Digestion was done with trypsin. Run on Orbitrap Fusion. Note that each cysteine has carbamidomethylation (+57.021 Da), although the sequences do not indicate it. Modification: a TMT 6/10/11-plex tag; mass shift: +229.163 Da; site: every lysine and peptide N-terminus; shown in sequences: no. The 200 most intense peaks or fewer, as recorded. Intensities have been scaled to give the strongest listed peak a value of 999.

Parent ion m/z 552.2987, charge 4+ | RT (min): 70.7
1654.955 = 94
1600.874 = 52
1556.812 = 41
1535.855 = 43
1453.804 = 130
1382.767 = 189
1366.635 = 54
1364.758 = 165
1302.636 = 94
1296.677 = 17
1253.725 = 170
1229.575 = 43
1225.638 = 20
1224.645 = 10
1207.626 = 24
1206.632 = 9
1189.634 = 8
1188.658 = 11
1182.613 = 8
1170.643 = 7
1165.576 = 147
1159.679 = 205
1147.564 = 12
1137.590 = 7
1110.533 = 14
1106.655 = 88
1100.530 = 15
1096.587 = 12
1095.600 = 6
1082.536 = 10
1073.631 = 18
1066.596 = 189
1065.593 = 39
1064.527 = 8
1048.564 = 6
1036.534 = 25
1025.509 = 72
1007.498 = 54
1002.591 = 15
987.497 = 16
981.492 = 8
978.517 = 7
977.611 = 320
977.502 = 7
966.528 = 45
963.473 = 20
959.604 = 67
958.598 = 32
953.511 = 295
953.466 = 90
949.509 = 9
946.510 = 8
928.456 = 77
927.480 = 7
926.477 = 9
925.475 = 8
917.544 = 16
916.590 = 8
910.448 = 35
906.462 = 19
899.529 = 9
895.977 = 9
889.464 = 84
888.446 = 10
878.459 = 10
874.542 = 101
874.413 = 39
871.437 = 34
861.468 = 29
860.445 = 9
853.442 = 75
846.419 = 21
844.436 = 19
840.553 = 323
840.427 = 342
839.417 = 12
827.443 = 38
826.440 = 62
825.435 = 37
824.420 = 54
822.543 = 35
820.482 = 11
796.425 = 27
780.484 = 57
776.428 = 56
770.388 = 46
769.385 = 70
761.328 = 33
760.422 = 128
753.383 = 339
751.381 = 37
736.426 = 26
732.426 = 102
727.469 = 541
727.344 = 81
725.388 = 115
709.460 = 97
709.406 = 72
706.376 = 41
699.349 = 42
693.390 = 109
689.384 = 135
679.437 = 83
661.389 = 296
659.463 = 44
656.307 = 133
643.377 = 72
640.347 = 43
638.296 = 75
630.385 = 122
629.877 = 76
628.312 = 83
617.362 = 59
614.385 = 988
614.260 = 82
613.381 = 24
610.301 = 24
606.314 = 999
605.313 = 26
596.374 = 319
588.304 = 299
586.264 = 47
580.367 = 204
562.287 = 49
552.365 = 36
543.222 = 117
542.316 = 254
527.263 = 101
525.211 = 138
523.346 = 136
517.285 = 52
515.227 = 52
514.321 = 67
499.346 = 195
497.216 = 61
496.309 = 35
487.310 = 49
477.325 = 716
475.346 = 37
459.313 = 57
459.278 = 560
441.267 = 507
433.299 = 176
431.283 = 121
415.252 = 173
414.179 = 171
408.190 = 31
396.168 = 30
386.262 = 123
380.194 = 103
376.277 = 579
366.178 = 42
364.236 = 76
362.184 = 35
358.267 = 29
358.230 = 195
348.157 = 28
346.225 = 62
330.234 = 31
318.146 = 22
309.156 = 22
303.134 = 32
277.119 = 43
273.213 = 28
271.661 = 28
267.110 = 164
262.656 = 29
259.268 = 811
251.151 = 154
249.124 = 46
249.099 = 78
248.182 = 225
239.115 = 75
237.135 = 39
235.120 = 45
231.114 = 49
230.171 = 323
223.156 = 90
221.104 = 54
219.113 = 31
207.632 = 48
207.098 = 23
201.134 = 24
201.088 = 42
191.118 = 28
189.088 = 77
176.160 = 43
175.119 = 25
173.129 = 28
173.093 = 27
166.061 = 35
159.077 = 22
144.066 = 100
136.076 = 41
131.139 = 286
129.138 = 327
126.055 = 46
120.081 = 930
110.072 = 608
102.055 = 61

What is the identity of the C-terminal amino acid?
K = lysine.

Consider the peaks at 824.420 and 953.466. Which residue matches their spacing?
The distance between the peaks is 129.046, which fits the residue mass of glutamate (E), 129.043.

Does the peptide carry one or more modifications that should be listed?
Yes. Mods: oxidation on M3.

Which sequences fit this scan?
QTM(+15.99)FAEFEHLIHTK
Assignment confidence: very high
Could also be: none

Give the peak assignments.
102.055,immonium E
110.072,immonium H
120.081,immonium F
129.138,reporter ion
131.139,reporter ion
173.093,AE-CO internal
191.118,FA-CO internal
201.088,AE internal
219.113,FA internal
221.104,HT-H2O internal
223.156,HL-CO internal
230.171,cleaved tag
239.115,HT internal
249.099,EH-H2O internal
249.124,EF-CO internal
251.151,HL internal
267.110,EH internal
277.119,EF internal
330.234,a1
348.157,FAE internal
358.230,b1
358.267,y1-H2O
362.184,EHL-H2O internal
364.236,y4 2+
376.277,y1
380.194,EHL internal
396.168,FEH-H2O internal
414.179,FEH internal
431.283,a2
441.267,b2-H2O
459.278,b2
459.313,y2-H2O
477.325,y2
527.263,FEHL internal
542.316,b3-CH4SO
543.222,EFEH internal
588.304,b3-H2O
596.374,y3-H2O
606.314,b3
614.385,y3
689.384,b4-CH4SO
709.460,y4-H2O
725.388,a4
727.469,y4
753.383,b4
760.422,b5-CH4SO
796.425,a5
822.543,y5-H2O
824.420,b5
840.553,y5
889.464,b6-CH4SO
925.475,a6
926.477,a6 13C
927.480,a6 13C2
953.466,b6
959.604,y6-H2O
977.611,y6
1036.534,b7-CH4SO
1100.530,b7
1106.655,y7
1165.576,b8-CH4SO
1229.575,b8
1253.725,y8
1302.636,b9-CH4SO
1364.758,y9-H2O
1366.635,b9
1382.767,y9
1453.804,y10
1600.874,y11

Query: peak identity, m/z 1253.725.
m/z 1253.725: y8, the last 8 residues (FEHLIHTK), charge 1+.

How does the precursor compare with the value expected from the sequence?
Calculated m/z 552.2987 implies an error of -0.1 ppm.